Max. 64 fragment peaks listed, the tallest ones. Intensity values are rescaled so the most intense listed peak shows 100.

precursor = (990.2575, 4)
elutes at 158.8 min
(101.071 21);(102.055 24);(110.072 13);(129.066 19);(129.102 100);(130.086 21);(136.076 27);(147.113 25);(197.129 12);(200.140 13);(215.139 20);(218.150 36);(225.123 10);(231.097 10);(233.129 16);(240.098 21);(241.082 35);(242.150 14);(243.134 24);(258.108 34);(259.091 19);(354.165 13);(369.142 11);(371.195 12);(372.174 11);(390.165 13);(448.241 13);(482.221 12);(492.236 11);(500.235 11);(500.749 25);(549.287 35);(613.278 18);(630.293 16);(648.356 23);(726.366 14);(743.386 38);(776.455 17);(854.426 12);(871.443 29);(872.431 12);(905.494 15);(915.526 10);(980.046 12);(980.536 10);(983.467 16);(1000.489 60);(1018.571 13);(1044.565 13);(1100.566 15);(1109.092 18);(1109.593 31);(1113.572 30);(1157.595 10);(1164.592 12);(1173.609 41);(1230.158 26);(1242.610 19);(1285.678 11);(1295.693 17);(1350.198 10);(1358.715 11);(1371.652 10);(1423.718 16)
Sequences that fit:
  KMQQNIQELEEQLEEEESARQKLQLEKVTTEAK (high)
Chemical formula: C166H281N47O62S
Precursor error: +0.2 ppm
Share of listed intensity explained: 84%
Backbone bonds with an ion: 20 of 32
Source protein: Myosin-9 (MYH9, P35579)
Location: 940-972
Organism: Homo sapiens
Observed mass: 3957.001 Da
Labelled peaks:
- 101.071: Q immonium
- 102.055: E immonium
- 129.102: y1-H2O
- 130.086: y1-NH3
- 147.113: y1
- 200.140: y2-H2O
- 215.139: internal EL-CO
- 218.150: y2
- 225.123: internal EL-H2O
- 231.097: internal TE
- 240.098: internal QE-H2O
- 241.082: internal EE-H2O
- 242.150: internal IQ
- 243.134: internal EL
- 258.108: internal QE
- 259.091: internal EE
- 354.165: internal ELE-H2O
- 371.195: internal IQE
- 372.174: internal ELE
- 448.241: y4
- 492.236: b8-NH3++
- 500.235: internal QELE
- 500.749: b8++
- 549.287: y5
- 613.278: b5-NH3
- 648.356: y6
- 726.366: b6-NH3
- 743.386: b6
- 776.455: y7
- 854.426: b7-NH3
- 871.443: b7
- 905.494: y8
- 915.526: y16++
- 980.046: y17++
- 983.467: b8-NH3
- 1000.489: b8
- 1018.571: y9
- 1044.565: y18++
- 1100.566: y19-NH3++
- 1109.092: y19++
- 1109.593: y19++ isotope
- 1113.572: b9
- 1164.592: y20-H2O++
- 1173.609: y20++
- 1230.158: y21++
- 1242.610: b10
- 1285.678: y22-NH3++
- 1350.198: y23-NH3++
- 1358.715: y23++
- 1371.652: b11

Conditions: The sample was taken from Homo sapiens. Experimental condition: material: peripheral blood mononuclear cells; treatment: inflammatory stimulation; extract: cytoplasmic protein fraction; method: Q Exactive, shotgun LC-MS/MS. The digestion used trypsin. Precursor fragmentation: HCD.